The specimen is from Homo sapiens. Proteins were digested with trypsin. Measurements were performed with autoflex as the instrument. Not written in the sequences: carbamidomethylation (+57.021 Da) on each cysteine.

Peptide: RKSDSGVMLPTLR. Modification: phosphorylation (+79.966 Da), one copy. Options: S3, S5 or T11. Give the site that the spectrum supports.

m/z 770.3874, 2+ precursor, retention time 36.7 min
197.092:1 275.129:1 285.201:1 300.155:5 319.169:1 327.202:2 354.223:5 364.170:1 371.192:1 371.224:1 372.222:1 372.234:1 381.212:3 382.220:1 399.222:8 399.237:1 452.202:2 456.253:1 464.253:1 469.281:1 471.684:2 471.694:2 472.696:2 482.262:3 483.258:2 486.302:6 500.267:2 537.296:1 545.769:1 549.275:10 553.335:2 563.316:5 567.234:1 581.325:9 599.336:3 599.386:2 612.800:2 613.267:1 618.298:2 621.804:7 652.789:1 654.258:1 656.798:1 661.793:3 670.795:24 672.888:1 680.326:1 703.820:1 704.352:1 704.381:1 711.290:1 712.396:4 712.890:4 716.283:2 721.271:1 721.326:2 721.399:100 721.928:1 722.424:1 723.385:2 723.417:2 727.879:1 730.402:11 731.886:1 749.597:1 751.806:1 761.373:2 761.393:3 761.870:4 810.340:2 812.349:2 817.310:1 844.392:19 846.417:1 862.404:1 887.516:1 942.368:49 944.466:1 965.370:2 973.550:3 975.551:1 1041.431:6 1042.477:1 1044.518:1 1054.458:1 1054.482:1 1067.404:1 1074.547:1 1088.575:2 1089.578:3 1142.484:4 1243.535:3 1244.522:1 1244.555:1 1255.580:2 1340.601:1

The peptide is RKS[Phospho]DSGVMLPTLR; the site is S3. On the basis of b3 at 452.202, y9 at 973.550 and y10 at 1088.575, the site that fits is S3, not S5. Ion(s) y4 at 486.302, y9 at 973.550 and y10 at 1088.575: match for S3, no match for T11.

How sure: 0.99
Peak identities: y4 486.30 | y5 599.39 | y9 973.55 | y10 1088.58 | y11 1255.58 | b2 285.20 | b3 452.20 | b4 567.23 | b5 654.26 | b6 711.29 | b7 810.34 | b9 1054.48 | y3-NH3 372.22 | y4-NH3 469.28 | b3-H3PO4 354.22 | precursor-H3PO4++ 721.40 | precursor-H2O++ 761.39 | precursor-NH3++ 761.87 | y10 M+1 1089.58